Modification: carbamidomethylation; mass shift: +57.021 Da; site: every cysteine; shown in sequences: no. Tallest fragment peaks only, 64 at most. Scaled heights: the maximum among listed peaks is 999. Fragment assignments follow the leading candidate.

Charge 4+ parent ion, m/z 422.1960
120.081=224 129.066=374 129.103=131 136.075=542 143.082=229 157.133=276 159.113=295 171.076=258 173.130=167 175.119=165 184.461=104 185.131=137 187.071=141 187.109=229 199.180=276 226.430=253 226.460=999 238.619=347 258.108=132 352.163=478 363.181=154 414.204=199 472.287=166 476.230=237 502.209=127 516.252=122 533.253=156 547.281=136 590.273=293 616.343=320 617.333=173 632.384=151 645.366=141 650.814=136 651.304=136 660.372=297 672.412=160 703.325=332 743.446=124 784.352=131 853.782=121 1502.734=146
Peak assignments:
- y1 +R, 175.119
- y3 +GM, 363.181
- y4 +P[Oxidation], 476.230
- y4 2+, 238.619
- y5 +G, 533.253
- y6 +G, 590.273
- y7 +P[Oxidation], 703.325
- y7 2+, 352.163
- y13 2+, 650.814
- b2 +GA, 129.066
- int. AGE, 258.108
Top hit: GAAGEP[Oxidation]GRDGVP[Oxidation]GGP[Oxidation]GMR
Probability correct: 0.35
Lower-ranked matches: none
Measured neutral mass: 1684.755 Da

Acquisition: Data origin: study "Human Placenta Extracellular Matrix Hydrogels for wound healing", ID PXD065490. Sample origin: Homo sapiens. The study develops injectable hydrogels from decellularized human placental extracellular matrix, with and without tannic acid crosslinking, for wound healing. Proteomics was used to characterise the protein content of the decellularized placental matrix; the runs form no compared groups. Sample conditions: material: decellularized placental extracellular matrix. Enzyme: trypsin. Instrument | Orbitrap Exploris 480.